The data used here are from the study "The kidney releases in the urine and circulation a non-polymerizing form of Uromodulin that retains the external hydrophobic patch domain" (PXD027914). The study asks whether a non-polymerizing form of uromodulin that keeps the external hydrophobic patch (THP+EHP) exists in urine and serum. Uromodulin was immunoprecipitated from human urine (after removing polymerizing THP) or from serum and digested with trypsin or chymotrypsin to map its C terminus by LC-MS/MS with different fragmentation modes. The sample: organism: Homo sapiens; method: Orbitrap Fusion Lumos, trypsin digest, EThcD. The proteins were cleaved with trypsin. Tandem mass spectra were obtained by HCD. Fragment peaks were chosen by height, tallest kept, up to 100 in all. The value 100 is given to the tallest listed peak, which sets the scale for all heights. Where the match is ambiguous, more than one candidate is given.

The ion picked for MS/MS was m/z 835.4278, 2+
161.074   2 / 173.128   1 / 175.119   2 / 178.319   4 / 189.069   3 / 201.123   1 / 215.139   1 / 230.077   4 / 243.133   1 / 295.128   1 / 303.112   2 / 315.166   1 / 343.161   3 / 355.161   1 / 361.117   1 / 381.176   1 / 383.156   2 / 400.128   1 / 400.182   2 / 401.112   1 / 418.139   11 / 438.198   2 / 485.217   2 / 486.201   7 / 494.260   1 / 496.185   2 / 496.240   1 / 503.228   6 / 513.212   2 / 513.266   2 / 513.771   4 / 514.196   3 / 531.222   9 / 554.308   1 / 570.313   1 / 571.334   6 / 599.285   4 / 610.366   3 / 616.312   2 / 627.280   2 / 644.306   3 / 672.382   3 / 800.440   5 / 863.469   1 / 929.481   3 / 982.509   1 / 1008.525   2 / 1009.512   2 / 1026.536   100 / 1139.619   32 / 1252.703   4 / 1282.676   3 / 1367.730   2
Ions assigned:
- a_2, 161.074
- y_1, 175.119
- b_2, 189.069
- int(ND), 230.077
- b_3, 303.112
- int(NDI), 343.161
- int(PEQ), 355.161
- int(MND), 361.117
- b_4-18, 400.128
- b_4-17, 401.112
- b_4, 418.139
- a_5, 503.228
- b_5-18, 513.212
- y_8(2+), 513.771
- b_5-17, 514.196
- b_5, 531.222
- y_4-17, 554.308
- y_9(2+), 570.313
- y_4, 571.334
- a_6, 616.312
- b_6-17, 627.280
- b_6, 644.306
- y_5, 672.382
- y_6, 800.440
- y_7, 929.481
- y_8-18, 1008.525
- y_8-17, 1009.512
- y_8, 1026.536
- y_9, 1139.619
- y_10, 1252.703
- y_11, 1367.730
Likeliest peptide: GMNDILPEQTPLWR
P(correct): 90%
Modified residues: none | Precursor error: +7.0 ppm | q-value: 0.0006 | Precursor neutral mass: 1668.841 Da | Order not shown by the fragments: G1-M2, P11-W13